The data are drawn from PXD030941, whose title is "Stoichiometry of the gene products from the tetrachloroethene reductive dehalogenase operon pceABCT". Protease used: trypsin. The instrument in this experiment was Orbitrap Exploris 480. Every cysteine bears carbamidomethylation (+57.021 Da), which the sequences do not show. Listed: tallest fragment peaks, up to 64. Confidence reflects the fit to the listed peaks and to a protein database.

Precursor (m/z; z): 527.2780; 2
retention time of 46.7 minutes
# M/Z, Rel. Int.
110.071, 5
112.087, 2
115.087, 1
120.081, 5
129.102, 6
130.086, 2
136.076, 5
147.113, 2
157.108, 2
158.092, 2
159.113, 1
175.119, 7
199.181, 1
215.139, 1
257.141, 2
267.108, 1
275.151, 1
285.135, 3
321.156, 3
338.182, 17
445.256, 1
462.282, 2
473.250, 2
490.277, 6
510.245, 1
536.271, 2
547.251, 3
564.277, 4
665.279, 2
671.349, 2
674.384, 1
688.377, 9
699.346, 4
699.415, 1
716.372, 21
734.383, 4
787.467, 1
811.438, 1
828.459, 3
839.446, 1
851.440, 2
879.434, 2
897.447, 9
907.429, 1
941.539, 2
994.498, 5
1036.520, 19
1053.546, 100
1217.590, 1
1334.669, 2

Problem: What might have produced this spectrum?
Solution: RYGIPEYR
Reliability: near certain

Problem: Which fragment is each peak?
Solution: 175.119 y1 +R | 338.182 y2 +Y | 564.277 y4 +PE | 734.383 y6 +GI | 897.447 y7 +Y | 490.277 b4 | 716.372 b6 +PE | 879.434 b7 +Y | 157.108 y1-H2O | 158.092 y1-NH3 | 321.156 y2-NH3 | 547.251 y4-NH3 | 473.250 b4-NH3 | 699.346 b6-NH3 | 462.282 a4 | 688.377 a6 | 851.440 a7 | 1053.546 parent | 112.087 immonium R-NH3 | 136.076 immonium Y

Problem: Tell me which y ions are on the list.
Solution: y1, y2, y4, y6 and y7.

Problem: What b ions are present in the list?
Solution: b4, b6 and b7.